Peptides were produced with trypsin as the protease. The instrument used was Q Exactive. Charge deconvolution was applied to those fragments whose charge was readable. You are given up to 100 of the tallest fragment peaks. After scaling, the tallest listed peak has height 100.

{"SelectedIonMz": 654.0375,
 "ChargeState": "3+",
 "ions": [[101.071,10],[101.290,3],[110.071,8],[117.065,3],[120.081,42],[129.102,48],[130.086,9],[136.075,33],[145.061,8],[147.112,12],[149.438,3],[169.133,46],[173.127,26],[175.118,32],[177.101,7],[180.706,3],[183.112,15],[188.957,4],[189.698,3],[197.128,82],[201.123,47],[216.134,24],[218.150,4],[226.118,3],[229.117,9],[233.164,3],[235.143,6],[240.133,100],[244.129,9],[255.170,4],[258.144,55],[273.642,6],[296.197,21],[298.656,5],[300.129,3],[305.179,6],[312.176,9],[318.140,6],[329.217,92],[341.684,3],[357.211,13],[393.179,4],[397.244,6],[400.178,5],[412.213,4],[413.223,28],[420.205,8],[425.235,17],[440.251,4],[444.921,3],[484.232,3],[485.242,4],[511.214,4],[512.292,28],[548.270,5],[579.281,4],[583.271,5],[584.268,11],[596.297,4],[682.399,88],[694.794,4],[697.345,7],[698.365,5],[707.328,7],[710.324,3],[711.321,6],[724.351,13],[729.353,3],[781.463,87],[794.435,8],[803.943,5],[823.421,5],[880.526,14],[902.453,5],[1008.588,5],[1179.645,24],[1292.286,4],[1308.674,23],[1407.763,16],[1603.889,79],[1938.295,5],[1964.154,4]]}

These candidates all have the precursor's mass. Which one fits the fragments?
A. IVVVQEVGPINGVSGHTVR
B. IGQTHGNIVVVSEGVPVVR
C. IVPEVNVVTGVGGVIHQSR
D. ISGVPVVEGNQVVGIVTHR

The answer is D. Series b and y, matched ions: 2 for A, 2 for B, 2 for C and 14 for D.

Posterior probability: 0.99
Ions assigned: 101.07 -> immonium Q; 110.07 -> immonium H; 117.07 -> int. SG-CO; 145.06 -> int. SG; 169.13 -> int. VP-CO; 173.13 -> a2; 175.12 -> y1; 183.11 -> b2-H2O; 197.13 -> int. VP; 201.12 -> b2; 226.12 -> int. SGV-H2O; 229.12 -> int. VE; 240.13 -> b3-H2O; 244.13 -> int. SGV; 258.14 -> b3; 296.20 -> int. VPV; 300.13 -> int. GNQ; 312.18 -> y2; 329.22 -> a4; 357.21 -> b4; 400.18 -> int. VEGN; 413.22 -> y3; 425.24 -> int. PVVE; 512.29 -> y4; 596.30 -> int. PVVEGN; 682.40 -> y6; 781.46 -> y7; 880.53 -> y8; 1008.59 -> y9; 1179.65 -> b12; 1407.76 -> y13; 1603.89 -> y15